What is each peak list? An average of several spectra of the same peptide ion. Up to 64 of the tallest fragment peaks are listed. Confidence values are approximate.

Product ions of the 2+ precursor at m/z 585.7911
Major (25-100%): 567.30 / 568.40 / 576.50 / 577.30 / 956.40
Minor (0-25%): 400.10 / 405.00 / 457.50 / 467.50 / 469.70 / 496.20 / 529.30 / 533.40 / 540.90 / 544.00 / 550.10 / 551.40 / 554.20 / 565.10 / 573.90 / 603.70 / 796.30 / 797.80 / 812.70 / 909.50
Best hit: ITSGAHNDIDK [secure]
Mods: none
Molecular formula: C48H79N15O19
Share of listed intensity explained: 52%
Organism: Schizosaccharomyces pombe
Residues the ladder does not order: S3-H6, N7-D8, D10-K11
Identified fragments:
469.70 → y9-H2O++
529.30 → y10++
567.30 → b6
576.50 → parent-H2O++
796.30 → b8
909.50 → b9
956.40 → y9

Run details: The origin of the sample is Schizosaccharomyces pombe. Ions fragmented via CID. Fragment masses are of low resolution, good to about 0.5 m/z.